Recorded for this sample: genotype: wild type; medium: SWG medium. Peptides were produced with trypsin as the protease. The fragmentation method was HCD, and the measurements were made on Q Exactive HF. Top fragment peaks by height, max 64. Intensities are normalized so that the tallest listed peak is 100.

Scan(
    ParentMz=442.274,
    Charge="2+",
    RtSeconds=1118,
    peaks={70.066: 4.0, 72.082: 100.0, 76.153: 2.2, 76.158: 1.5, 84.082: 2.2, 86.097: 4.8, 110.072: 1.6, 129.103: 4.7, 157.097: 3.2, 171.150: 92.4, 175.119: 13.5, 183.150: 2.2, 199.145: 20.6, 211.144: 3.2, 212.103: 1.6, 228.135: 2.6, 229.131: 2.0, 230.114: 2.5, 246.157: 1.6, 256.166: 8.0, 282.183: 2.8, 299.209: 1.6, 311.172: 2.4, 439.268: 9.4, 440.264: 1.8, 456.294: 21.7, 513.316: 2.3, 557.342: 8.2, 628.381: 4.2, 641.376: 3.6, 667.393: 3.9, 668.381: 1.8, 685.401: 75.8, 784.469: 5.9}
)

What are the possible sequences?
VVGATPLAR
Reliability: secure

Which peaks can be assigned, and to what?
immonium P (70.066), immonium V (72.082), immonium L/I (86.097), internal VG-CO (129.103), internal VG (157.097), a2 (171.150), y1 (175.119), internal PL-CO (183.150), b2 (199.145), internal PL (211.144), internal GAT-H2O (212.103), internal VGA (228.135), y2-NH3 (229.131), internal GAT (230.114), y2 (246.157), b3 (256.166), internal PLA (282.183), y4-NH3 (439.268), y4 (456.294), y5 (557.342), y6 (628.381), y7-H2O (667.393), y7 (685.401), y8 (784.469)

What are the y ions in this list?
y1, y2, y4, y5, y6, y7 and y8.

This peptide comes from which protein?
T-complex protein 1 subunit theta (SMACR_01988, A0A8S8ZQT0), residues 327 to 335.

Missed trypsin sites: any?
No site was missed.